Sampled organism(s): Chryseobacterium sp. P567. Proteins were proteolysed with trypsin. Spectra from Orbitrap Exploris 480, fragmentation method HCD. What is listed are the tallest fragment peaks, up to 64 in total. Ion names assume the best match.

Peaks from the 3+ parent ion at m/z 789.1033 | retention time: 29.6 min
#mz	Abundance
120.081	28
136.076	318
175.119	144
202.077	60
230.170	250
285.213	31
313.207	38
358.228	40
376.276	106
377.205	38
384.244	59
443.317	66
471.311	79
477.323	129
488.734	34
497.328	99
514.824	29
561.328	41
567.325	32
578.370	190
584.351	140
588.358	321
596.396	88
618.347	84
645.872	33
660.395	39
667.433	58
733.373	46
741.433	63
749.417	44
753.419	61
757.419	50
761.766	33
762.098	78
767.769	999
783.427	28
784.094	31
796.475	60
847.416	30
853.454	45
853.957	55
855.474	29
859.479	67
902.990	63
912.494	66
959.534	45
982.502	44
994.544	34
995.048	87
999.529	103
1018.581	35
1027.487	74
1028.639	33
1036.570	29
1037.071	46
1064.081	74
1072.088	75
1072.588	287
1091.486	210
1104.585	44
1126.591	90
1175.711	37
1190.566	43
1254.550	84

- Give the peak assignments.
  120.08 = imm F | 175.12 = y1 | 230.17 = intact tag | 377.21 = b1 | 384.24 = b2-CH4SO | 471.31 = y6++ | 497.33 = b3-CH4SO | 514.82 = y7++ | 561.33 = b3 | 567.33 = y5-NH3 | 584.35 = y5 | 588.36 = y8++ | 596.40 = b4-CH4SO | 645.87 = y9++ | 660.40 = b4 | 667.43 = b5-CH4SO | 753.42 = y11++ | 767.77 = prec-CH4SO+++ | 783.43 = prec-NH3+++ | 796.48 = b6-CH4SO | 853.45 = y13++ | 853.96 = y13++ isotope | 902.99 = y14++ | 959.53 = y15++ | 995.05 = y16++ | 1028.64 = y7 | 1126.59 = b9-CH4SO | 1175.71 = y8

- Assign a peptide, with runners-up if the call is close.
  [+229.1629]-M[+15.9949]AIVAENTDFSK[+229.1629]PVNVR [near certain]

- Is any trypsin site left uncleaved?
  None present.

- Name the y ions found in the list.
  y1, y5, y6, y7, y8, y9, y11, y13, y14, y15 and y16.

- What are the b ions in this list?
  b1, b3 and b4.

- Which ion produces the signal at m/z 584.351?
  The signal at m/z 584.351 corresponds to y5, namely the last 5 residues (PVNVR), charge 1+.